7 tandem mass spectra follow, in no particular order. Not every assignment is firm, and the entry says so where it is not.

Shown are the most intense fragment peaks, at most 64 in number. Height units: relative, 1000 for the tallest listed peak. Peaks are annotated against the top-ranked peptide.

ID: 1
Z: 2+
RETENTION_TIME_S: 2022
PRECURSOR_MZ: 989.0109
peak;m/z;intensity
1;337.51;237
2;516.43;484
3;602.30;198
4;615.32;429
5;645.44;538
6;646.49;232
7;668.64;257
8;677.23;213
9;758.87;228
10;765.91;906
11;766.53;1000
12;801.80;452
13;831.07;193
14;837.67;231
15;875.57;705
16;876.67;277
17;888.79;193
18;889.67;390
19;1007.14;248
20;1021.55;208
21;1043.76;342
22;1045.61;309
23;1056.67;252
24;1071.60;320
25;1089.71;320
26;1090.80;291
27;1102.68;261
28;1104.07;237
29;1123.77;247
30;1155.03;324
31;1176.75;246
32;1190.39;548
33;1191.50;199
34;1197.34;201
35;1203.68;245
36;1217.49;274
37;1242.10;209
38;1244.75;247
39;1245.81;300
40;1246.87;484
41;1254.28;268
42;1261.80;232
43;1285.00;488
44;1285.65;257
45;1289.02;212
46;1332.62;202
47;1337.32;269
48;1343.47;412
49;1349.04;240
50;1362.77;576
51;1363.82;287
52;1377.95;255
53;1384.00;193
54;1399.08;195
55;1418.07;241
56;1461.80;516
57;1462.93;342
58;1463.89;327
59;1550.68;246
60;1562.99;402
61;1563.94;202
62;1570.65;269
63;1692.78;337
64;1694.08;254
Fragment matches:
mz,ion
516.43,y(4)
615.32,y(5)
801.80,y(6)
888.79,y(7)
1102.68,y(9)
1217.49,y(10)
1384.00,y(11)
765.91,y(12)++
875.57,b(7)
1089.71,b(9)
1176.75,b(10)
1362.77,b(11)
1461.80,b(12)
1562.99,b(13)
1071.60,b(9)-H2O
876.67,b(7) isotope
1363.82,b(11) isotope
1462.93,b(12) isotope
1563.94,b(13) isotope
Shortlist:
  FLADFR[+10.0083]DLTSWVTEMK[+8.0142] | 0.99
Modified residues: a heavy SILAC label on R6 and a heavy SILAC label on K16 | Monoisotopic mass: 1975.9833 Da

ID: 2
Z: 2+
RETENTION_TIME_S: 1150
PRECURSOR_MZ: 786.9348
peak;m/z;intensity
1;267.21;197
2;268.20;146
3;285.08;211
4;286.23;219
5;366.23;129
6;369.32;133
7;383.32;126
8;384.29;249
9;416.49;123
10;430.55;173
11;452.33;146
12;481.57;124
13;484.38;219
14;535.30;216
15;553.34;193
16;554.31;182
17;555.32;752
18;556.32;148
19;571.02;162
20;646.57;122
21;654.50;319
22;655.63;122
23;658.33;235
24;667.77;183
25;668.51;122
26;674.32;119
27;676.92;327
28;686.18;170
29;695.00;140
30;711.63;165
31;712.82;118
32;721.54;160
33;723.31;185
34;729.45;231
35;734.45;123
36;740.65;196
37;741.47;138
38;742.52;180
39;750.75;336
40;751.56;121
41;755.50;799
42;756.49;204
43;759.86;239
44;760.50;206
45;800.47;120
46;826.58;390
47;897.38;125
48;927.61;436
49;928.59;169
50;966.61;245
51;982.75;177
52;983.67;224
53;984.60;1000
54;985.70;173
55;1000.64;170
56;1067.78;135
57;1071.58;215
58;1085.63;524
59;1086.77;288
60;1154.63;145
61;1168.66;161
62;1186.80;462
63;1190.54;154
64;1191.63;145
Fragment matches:
mz,ion
383.32,y(3)
484.38,y(4)
555.32,y(5)
654.50,y(6)
755.50,y(7)
826.58,y(8)
927.61,y(9)
984.60,y(10)
1085.63,y(11)
1186.80,y(12)
695.00,y(14)++
286.23,b(3)
966.61,y(10)-H2O
1168.66,y(12)-H2O
369.32,b(4)-H2O
729.45,b(8)-H2O
800.47,b(9)-H2O
1000.64,b(11)-H2O
1071.58,b(12)-H2O
556.32,y(5) isotope
655.63,y(6) isotope
756.49,y(7) isotope
928.59,y(9) isotope
985.70,y(10) isotope
1086.77,y(11) isotope
Shortlist:
  IATTTTGTATVATTPR[+10.0083] | 0.99
Modified residues: a heavy SILAC label on R16 | Monoisotopic mass: 1571.8394 Da

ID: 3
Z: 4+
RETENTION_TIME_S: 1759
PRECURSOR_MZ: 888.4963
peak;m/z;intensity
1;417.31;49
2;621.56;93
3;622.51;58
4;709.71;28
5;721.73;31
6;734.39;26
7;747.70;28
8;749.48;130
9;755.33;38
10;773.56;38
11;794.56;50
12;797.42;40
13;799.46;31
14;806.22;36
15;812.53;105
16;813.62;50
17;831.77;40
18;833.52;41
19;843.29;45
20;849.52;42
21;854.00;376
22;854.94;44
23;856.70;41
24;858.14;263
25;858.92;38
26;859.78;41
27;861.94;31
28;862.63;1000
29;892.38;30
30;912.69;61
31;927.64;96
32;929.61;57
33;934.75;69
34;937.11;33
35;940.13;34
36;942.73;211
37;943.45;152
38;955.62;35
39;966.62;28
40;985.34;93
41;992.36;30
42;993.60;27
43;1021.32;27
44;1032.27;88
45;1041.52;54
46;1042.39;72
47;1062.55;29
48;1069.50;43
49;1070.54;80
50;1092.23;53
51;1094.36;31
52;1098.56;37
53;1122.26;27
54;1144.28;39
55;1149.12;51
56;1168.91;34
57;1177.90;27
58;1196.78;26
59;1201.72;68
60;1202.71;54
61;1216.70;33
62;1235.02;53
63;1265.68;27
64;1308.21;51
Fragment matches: no assignments
Shortlist: no peptide assigned

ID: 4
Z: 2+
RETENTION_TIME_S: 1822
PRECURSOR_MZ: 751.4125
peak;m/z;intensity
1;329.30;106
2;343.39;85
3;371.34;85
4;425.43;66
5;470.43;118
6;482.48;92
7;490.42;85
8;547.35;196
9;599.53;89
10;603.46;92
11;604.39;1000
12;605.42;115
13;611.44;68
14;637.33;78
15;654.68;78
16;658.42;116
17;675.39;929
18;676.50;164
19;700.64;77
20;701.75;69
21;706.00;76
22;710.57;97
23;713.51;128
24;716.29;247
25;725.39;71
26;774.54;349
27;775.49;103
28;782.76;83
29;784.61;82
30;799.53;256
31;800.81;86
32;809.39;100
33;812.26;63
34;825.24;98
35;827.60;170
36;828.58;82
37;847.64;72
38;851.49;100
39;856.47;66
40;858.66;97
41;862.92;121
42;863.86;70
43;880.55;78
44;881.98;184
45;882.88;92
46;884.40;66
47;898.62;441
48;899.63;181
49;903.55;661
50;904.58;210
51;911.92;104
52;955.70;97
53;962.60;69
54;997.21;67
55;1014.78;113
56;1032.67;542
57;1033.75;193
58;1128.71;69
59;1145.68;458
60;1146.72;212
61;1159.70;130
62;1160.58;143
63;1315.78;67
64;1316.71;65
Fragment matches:
mz,ion
343.39,y(3)
490.42,y(4)
547.35,y(5)
604.39,y(6)
675.39,y(7)
774.54,y(8)
903.55,y(9)
1032.67,y(10)
1145.68,y(11)
1315.78,y(13)
470.43,b(5)
599.53,b(6)
827.60,b(8)
898.62,b(9)
955.70,b(10)
1159.70,b(12)
1128.71,y(11)-NH3
880.55,b(9)-H2O
329.30,a(4)
799.53,a(8)
658.42,y(7)-NH3 or y(13)++
605.42,y(6) isotope
676.50,y(7) isotope
775.49,y(8) isotope
828.58,b(8) isotope
899.63,b(9) isotope
904.58,y(9) isotope
1033.75,y(10) isotope
1146.72,y(11) isotope
1316.71,y(13) isotope
Shortlist:
  VSGLLEEVAGGFTSK[+8.0142] | 0.99
Modified residues: a heavy SILAC label on K15 | Monoisotopic mass: 1500.7915 Da

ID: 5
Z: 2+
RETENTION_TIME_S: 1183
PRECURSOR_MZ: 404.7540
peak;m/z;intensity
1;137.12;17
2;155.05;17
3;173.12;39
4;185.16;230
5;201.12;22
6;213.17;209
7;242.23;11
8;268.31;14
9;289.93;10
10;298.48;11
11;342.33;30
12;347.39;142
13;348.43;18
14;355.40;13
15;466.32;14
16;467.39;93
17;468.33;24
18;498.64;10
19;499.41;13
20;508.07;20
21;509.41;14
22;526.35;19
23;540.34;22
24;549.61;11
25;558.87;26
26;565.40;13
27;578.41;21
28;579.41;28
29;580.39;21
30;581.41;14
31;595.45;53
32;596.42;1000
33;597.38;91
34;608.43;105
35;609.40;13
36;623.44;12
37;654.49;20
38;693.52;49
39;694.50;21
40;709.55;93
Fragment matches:
mz,ion
467.39,y(4)
596.42,y(5)
709.55,y(6)
213.17,b(2)
342.33,b(3)
654.49,b(6)
578.41,y(5)-H2O
579.41,y(5)-NH3
185.16,a(2)
468.33,y(4) isotope
597.38,y(5) isotope
Shortlist:
  VLEAIQK[+8.0142] | 0.99
Modified residues: a heavy SILAC label on K7 | Monoisotopic mass: 807.4946 Da

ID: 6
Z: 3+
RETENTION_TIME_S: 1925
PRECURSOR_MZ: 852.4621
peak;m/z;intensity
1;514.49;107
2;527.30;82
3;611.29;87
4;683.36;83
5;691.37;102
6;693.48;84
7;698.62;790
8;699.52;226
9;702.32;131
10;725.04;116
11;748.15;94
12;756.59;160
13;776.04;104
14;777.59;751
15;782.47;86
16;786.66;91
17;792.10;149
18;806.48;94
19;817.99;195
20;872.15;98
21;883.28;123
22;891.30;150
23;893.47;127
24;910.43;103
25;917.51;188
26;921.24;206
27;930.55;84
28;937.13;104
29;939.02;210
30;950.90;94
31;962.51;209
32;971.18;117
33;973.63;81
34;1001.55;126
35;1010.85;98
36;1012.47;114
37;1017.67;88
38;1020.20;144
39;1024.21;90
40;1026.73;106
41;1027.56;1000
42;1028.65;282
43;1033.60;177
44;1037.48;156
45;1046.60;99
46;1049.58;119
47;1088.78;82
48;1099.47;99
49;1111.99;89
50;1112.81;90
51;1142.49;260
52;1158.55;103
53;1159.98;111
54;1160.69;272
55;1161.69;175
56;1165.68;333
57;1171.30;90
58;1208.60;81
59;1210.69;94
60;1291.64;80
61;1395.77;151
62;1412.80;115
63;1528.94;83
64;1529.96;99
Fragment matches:
mz,ion
702.32,y(6)
930.55,y(8)
1027.56,y(9)
514.49,y(9)++
1395.77,y(13)
698.62,y(13)++
748.15,y(14)++
893.47,y(17)++
937.13,y(18)++
1099.47,y(22)++
683.36,b(8)
1160.69,b(13)
1528.94,b(17)
1210.69,y(11)-NH3
1028.65,y(9) isotope
1161.69,b(13) isotope
Shortlist:
  VTASGPGLSAYGVPASLPVEFAIDAR[+10.0083] | 0.90
Modified residues: a heavy SILAC label on R26 | Monoisotopic mass: 2554.3307 Da

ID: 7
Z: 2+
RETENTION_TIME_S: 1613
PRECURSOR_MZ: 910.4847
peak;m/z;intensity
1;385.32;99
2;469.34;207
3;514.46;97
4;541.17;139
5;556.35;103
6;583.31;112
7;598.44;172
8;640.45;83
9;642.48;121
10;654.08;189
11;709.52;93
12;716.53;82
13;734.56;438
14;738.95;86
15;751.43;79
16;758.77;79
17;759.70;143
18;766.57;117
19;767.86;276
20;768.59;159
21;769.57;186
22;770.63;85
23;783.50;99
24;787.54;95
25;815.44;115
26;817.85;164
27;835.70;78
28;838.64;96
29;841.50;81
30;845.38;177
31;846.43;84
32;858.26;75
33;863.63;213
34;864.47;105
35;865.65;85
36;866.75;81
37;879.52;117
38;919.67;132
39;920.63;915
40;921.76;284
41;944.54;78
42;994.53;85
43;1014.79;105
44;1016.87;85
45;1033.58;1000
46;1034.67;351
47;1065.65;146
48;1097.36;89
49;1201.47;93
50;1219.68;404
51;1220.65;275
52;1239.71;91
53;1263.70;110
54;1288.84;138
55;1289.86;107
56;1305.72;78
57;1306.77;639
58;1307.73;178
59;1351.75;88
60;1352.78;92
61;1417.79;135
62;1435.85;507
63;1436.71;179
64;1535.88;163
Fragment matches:
mz,ion
469.34,y(4)
598.44,y(5)
734.56,y(6)
863.63,y(7)
920.63,y(8)
1033.58,y(9)
1219.68,y(10)
1306.77,y(11)
654.08,y(11)++
1435.85,y(12)
385.32,b(4)
514.46,b(5)
787.54,b(7)
1351.75,b(12)
716.53,y(6)-H2O
1417.79,y(12)-H2O
583.31,b(6)-H2O
1535.88,b(14)-NH3
864.47,y(7) isotope
921.76,y(8) isotope
1034.67,y(9) isotope
1220.65,y(10) isotope
1307.73,y(11) isotope
1352.78,b(12) isotope
1436.71,y(12) isotope
Shortlist:
  ADVVESWIGEK[+8.0142]ENSLK[+8.0142] | 0.99
Modified residues: a heavy SILAC label on K11 and a heavy SILAC label on K16 | Monoisotopic mass: 1818.9334 Da

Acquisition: The analysed material came from Mus musculus. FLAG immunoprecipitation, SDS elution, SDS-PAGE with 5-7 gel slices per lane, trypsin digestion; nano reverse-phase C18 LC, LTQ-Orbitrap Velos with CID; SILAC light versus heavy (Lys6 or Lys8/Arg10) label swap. Recorded for this sample: material: embryonic stem cells; silac mix: empty vector IP (light) vs Tet1 FLAG IP (heavy). Proteins were digested with trypsin. The fragmentation method was CID, and the measurements were made on LTQ Orbitrap Velos. Low-resolution MS/MS; allow 0.5 m/z on fragment masses.